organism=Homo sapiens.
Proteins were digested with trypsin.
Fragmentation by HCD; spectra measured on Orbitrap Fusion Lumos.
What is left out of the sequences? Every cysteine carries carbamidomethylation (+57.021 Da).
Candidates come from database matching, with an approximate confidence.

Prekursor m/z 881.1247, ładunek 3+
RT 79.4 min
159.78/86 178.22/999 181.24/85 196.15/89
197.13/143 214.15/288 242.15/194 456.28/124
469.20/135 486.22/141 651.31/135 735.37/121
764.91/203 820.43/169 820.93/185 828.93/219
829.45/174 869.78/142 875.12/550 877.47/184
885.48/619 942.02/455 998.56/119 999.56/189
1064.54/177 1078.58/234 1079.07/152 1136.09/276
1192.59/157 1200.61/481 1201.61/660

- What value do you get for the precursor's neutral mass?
  (m/z − 1.00728) × 3 = 2640.352 Da.

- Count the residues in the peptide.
  Length: 22 residues.

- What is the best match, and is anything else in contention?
  QLEDCLILQTLLHSK[GG]GNTQTSK (confidence 95%)

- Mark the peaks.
  214.15 a2, 242.15 b2, 456.28 internal ILQT, 469.20 b4-NH3, 486.22 b4, 735.37 y7, 764.91 y13²⁺, 820.43 y14-NH3²⁺, 820.93 y14-NH3²⁺ M+1, 828.93 y14²⁺, 875.12 p-H2O³⁺, 885.48 y15²⁺, 942.02 y16²⁺, 998.56 y17²⁺, 1064.54 y9, 1078.58 y18²⁺, 1136.09 y19²⁺, 1200.61 y20²⁺, 1201.61 y10

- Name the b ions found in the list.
  b2 and b4.

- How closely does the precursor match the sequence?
  Theoretical m/z 881.1253; mass error -0.7 ppm.

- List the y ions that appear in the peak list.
  y7, y9, y10, y13, y14, y15, y16, y17, y18, y19 and y20.